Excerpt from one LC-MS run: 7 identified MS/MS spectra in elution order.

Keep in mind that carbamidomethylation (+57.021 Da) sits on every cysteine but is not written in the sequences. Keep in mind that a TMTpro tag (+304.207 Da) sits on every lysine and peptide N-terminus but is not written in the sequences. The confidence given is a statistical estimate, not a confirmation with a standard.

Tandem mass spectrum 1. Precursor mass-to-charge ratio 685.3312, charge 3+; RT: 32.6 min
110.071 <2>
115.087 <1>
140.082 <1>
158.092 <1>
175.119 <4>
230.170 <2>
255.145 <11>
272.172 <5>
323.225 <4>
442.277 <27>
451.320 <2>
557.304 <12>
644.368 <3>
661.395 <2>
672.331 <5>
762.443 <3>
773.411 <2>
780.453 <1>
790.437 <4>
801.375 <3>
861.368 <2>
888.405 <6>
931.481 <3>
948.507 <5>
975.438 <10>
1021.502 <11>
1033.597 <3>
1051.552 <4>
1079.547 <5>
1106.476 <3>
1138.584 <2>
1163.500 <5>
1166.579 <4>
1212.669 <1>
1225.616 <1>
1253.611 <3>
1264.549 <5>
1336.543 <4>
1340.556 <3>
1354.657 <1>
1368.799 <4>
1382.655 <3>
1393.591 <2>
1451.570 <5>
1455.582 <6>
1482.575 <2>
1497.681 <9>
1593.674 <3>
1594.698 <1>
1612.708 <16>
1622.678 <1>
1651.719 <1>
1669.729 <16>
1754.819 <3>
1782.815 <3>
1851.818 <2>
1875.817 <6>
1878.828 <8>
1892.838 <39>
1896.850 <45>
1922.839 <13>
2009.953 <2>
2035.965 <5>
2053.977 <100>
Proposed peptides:
  RAEETGMSSEDDGLPR, probability 0.99
Formula: C76[13C]7H137N23[15N]2O33S; Precursor mass error: +0.5 ppm; Species: Rattus norvegicus; Measured neutral mass: 2052.972 Da; Residues whose order the peaks leave open: A2-E3
Fragment annotation:
| m/z | ion |
|---|---|
| 158.092 | y1-NH3+ |
| 175.119 | y1+ |
| 255.145 | y2-NH3+ |
| 272.172 | y2+ |
| 442.277 | y4+ |
| 557.304 | y5+ |
| 644.368 | b3-NH3+ |
| 661.395 | b3+ |
| 672.331 | y6+ |
| 762.443 | a4+ |
| 773.411 | b4-NH3+ |
| 790.437 | b4+ |
| 801.375 | y7+ |
| 888.405 | y8+ |
| 931.481 | b6-NH3+ |
| 948.507 | b6+ |
| 975.438 | y9+ |
| 1051.552 | a7+ |
| 1079.547 | b7+ |
| 1106.476 | y10+ |
| 1138.584 | a8+ |
| 1163.500 | y11+ |
| 1166.579 | b8+ |
| 1225.616 | a9+ |
| 1253.611 | b9+ |
| 1264.549 | y12+ |
| 1354.657 | a10+ |
| 1382.655 | b10+ |
| 1393.591 | y13+ |
| 1497.681 | b11+ |
| 1593.674 | y15+ |
| 1594.698 | b12-H2O+ |
| 1612.708 | b12+ |
| 1651.719 | b13-H2O+ |
| 1669.729 | b13+ |
| 1754.819 | a14+ |
| 1782.815 | b14+ |
| 2053.977 | parent+ |

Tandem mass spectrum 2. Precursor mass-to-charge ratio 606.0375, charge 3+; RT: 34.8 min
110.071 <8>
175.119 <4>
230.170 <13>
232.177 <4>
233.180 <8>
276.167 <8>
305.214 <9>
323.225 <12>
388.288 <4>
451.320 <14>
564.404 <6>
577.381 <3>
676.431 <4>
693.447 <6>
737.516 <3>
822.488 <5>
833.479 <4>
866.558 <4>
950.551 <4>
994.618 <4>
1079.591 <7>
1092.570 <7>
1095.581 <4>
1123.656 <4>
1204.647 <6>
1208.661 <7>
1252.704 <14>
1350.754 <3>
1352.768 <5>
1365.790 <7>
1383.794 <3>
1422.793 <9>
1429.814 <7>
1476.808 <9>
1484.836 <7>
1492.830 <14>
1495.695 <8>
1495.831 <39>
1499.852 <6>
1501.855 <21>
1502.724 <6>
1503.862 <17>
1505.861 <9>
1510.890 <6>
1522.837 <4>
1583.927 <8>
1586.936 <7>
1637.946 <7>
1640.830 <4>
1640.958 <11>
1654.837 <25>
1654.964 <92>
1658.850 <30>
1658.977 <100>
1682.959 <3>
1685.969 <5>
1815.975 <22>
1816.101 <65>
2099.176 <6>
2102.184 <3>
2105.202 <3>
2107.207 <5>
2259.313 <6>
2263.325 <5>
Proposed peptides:
  KEQEELK, probability 0.90
Formula: C62[13C]21H141N13[15N]6O24; Precursor mass error: -0.9 ppm; Species: Rattus norvegicus; Measured neutral mass: 1815.091 Da; Residues whose order the peaks leave open: none
Fragment annotation:
| m/z | ion |
|---|---|
| 305.214 | tag ion |
| 451.320 | y1+ |
| 564.404 | y2+ |
| 693.447 | y3+ |
| 737.516 | b1+ |
| 822.488 | y4+ |
| 866.558 | b2+ |
| 950.551 | y5+ |
| 994.618 | b3+ |
| 1079.591 | y6+ |
| 1123.656 | b4+ |
| 1252.704 | b5+ |
| 1365.790 | b6+ |
| 1816.101 | parent+ |

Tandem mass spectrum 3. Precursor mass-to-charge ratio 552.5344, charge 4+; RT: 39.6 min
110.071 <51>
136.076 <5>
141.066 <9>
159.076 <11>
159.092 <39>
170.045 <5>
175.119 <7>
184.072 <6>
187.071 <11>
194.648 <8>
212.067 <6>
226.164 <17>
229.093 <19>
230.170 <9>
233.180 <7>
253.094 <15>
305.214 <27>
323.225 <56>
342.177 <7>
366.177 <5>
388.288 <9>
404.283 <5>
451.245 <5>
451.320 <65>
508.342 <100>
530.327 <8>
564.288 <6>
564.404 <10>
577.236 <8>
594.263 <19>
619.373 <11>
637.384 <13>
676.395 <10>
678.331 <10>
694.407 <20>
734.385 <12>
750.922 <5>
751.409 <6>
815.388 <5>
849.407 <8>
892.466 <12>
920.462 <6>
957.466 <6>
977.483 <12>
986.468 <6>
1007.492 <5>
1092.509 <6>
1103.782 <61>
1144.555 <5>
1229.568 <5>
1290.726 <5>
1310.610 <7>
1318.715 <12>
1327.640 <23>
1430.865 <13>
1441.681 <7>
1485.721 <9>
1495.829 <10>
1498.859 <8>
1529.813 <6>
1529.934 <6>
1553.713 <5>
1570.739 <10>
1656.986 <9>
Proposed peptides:
  NNLHDPMSGGWGEGK, probability 0.90
Formula: C83[13C]14H149N23[15N]4O29S; Precursor mass error: -0.1 ppm; Species: Rattus norvegicus; Measured neutral mass: 2206.108 Da; Residues whose order the peaks leave open: N1-G10
Fragment annotation:
| m/z | ion |
|---|---|
| 110.071 | immonium H |
| 159.076 | internal GE-CO |
| 159.092 | immonium W |
| 187.071 | internal GE |
| 226.164 | y1++ |
| 253.094 | internal HD |
| 305.214 | tag ion |
| 366.177 | internal LHD |
| 451.320 | y1+ |
| 508.342 | y2+ |
| 619.373 | y3-H2O+ |
| 637.384 | y3+ |
| 676.395 | y4-H2O+ |
| 694.407 | y4+ |
| 1310.610 | b10-NH3+ |
| 1327.640 | b10+ |
| 1553.713 | b12-NH3+ |
| 1570.739 | b12+ |

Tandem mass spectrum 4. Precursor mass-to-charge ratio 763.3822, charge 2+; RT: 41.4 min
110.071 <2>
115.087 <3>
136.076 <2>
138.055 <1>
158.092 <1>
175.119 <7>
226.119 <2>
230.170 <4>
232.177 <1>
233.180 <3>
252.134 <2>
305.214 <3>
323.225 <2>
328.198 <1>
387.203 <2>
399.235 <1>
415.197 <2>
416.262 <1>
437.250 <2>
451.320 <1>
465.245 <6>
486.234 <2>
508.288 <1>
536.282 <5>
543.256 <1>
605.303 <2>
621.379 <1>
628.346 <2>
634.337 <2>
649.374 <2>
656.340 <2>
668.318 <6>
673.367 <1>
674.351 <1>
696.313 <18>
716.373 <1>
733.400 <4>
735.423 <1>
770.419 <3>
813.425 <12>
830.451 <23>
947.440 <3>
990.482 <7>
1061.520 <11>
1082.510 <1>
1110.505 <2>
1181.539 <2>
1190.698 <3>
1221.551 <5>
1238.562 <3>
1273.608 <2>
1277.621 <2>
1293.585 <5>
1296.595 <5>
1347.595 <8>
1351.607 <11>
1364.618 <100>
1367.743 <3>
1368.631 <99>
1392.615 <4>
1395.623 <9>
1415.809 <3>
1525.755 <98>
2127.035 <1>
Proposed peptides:
  CACPPGYAGIR, probability 0.99
Formula: C59[13C]7H105N17[15N]2O18S2; Precursor mass error: -0.2 ppm; Species: Rattus norvegicus; Measured neutral mass: 1524.750 Da; Residues whose order the peaks leave open: P5-G6
Fragment annotation:
| m/z | ion |
|---|---|
| 136.076 | immonium Y |
| 158.092 | y1-NH3+ |
| 175.119 | y1+ |
| 252.134 | internal PPG |
| 305.214 | tag ion |
| 328.198 | y3-NH3+ |
| 399.235 | y4-NH3+ |
| 415.197 | internal PPGY |
| 416.262 | y4+ |
| 437.250 | a1+ |
| 465.245 | b1+ |
| 486.234 | internal PPGYA |
| 508.288 | a2+ |
| 536.282 | b2+ |
| 543.256 | internal PPGYAG |
| 668.318 | a3+ |
| 696.313 | b3+ |
| 716.373 | y7-NH3+ |
| 733.400 | y7+ |
| 813.425 | y8-NH3+ |
| 830.451 | y8+ |
| 947.440 | b6+ |
| 990.482 | y9+ |
| 1061.520 | y10+ |
| 1082.510 | a7+ |
| 1110.505 | b7+ |
| 1181.539 | b8+ |
| 1238.562 | b9+ |
| 1525.755 | parent+ |

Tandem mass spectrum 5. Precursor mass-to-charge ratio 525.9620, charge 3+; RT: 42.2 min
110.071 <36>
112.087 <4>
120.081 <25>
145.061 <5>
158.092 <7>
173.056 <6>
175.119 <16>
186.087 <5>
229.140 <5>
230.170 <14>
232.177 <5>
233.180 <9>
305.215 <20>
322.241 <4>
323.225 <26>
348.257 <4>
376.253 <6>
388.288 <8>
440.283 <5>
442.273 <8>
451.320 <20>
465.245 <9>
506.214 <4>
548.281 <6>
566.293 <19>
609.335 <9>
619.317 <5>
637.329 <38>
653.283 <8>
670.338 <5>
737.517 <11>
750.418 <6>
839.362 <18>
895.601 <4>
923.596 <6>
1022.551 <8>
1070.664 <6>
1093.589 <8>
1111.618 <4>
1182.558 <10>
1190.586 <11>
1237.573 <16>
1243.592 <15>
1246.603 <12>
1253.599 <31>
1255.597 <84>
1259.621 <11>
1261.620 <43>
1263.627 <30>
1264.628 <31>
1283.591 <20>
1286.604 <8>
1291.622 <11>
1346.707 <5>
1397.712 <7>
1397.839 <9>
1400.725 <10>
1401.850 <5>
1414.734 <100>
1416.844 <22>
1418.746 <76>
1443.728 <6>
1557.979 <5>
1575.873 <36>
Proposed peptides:
  KWFCNGR, probability 0.90
Formula: C59[13C]14H112N16[15N]4O16S; Precursor mass error: +0.3 ppm; Species: Rattus norvegicus; Measured neutral mass: 1574.864 Da; Residues whose order the peaks leave open: C4-G6
Fragment annotation:
| m/z | ion |
|---|---|
| 112.087 | immonium R-NH3 |
| 120.081 | immonium F |
| 158.092 | y1-NH3+ |
| 175.119 | y1+ |
| 305.215 | tag ion |
| 506.214 | y4+ |
| 653.283 | y5+ |
| 737.517 | b1+ |
| 839.362 | y6+ |
| 895.601 | a2+ |
| 923.596 | b2+ |
| 1070.664 | b3+ |
| 1575.873 | parent+ |

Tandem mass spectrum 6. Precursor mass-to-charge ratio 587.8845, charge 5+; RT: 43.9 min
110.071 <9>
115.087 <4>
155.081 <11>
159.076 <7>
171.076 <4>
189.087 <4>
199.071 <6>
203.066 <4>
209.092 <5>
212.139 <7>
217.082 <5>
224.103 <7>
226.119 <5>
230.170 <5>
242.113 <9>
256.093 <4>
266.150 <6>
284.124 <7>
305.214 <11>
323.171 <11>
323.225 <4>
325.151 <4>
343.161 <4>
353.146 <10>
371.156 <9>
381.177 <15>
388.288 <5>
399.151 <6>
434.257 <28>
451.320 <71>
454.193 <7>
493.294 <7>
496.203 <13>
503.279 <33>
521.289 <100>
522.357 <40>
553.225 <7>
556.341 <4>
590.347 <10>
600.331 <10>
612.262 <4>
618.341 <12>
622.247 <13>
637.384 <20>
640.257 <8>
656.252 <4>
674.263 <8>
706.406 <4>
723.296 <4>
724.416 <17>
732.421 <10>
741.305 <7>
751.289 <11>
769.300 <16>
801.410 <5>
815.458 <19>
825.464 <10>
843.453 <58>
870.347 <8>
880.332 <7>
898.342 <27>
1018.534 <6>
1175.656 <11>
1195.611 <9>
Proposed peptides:
  ESPPQPPADDGSEEPGSETSDAK, probability 0.90
Formula: C110[13C]14H193N27[15N]4O50; Precursor mass error: -0.1 ppm; Measured neutral mass: 2934.386 Da; Residues whose order the peaks leave open: P4-Q5, P6-E14, P15-E18
Fragment annotation:
| m/z | ion |
|---|---|
| 155.081 | internal PG |
| 171.076 | internal TS-H2O |
| 189.087 | internal TS |
| 199.071 | internal SE-H2O |
| 203.066 | internal SD |
| 217.082 | internal SE |
| 224.103 | internal PGS-H2O |
| 226.119 | internal PQ |
| 242.113 | internal PGS |
| 266.150 | internal PPA |
| 284.124 | internal PAD |
| 305.214 | tag ion |
| 323.171 | internal PPQ |
| 371.156 | internal EPGS |
| 381.177 | internal PPAD |
| 399.151 | internal PADD |
| 434.257 | b1+ |
| 451.320 | y1+ |
| 493.294 | a2+ |
| 496.203 | internal PPADD |
| 503.279 | b2-H2O+ |
| 521.289 | b2+ |
| 522.357 | y2+ |
| 553.225 | internal PPADDG |
| 590.347 | a3+ |
| 600.331 | b3-H2O+ |
| 618.341 | b3+ |
| 637.384 | y3+ |
| 706.406 | y4-H2O+ |
| 724.416 | y4+ |
| 815.458 | a5+ |
| 825.464 | y5+ |
| 843.453 | b5+ |
| 1195.611 | y9+ |

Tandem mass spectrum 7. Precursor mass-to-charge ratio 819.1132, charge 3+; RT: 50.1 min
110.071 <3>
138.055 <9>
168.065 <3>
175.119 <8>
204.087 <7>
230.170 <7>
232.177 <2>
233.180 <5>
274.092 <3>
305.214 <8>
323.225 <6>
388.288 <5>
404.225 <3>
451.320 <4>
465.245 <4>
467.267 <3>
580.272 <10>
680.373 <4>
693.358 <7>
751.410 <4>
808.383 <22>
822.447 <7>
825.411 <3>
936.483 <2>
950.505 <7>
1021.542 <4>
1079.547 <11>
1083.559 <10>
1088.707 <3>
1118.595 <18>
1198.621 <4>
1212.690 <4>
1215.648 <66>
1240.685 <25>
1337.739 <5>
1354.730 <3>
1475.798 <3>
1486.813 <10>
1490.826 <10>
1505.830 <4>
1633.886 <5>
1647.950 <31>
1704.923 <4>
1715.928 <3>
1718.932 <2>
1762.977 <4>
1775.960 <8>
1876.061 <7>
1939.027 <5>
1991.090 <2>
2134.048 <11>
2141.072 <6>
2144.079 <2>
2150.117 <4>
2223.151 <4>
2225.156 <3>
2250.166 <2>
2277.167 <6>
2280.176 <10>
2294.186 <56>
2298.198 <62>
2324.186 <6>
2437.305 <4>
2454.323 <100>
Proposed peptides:
  CDIDKPPAQAAYITQR, probability 0.99
Formula: C95[13C]14H177N25[15N]4O32S; Precursor mass error: -0.3 ppm; Measured neutral mass: 2454.318 Da; Residues whose order the peaks leave open: T14-Q15
Fragment annotation:
| m/z | ion |
|---|---|
| 175.119 | y1+ |
| 305.214 | tag ion |
| 404.225 | y3+ |
| 465.245 | b1+ |
| 580.272 | b2+ |
| 680.373 | y5+ |
| 693.358 | b3+ |
| 751.410 | y6+ |
| 808.383 | b4+ |
| 822.447 | y7+ |
| 950.505 | y8+ |
| 1021.542 | y9+ |
| 1118.595 | y10+ |
| 1198.621 | y11-NH3+ |
| 1212.690 | a5+ |
| 1215.648 | y11+ |
| 1240.685 | b5+ |
| 1337.739 | b6+ |
| 1505.830 | b8+ |
| 1633.886 | b9+ |
| 1647.950 | y12+ |
| 1704.923 | b10+ |
| 1762.977 | y13+ |
| 1775.960 | b11+ |
| 1876.061 | y14+ |
| 1939.027 | b12+ |
| 1991.090 | y15+ |

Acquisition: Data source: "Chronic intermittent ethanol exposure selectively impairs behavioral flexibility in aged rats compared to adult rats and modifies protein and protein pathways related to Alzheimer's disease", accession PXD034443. This one is from Rattus norvegicus. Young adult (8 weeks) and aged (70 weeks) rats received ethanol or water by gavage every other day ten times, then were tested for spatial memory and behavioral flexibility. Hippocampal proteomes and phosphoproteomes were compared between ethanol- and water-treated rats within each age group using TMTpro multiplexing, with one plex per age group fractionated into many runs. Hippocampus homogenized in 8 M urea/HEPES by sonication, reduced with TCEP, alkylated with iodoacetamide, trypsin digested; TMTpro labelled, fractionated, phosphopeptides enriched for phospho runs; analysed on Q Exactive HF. Conditions of this sample: material: hippocampus; time: aged (70 weeks old at start); tmt mix: ethanol gavage and water gavage rats; fraction: 1. The protease here was trypsin. The mass spectrometer used for acquisition was Q Exactive HF.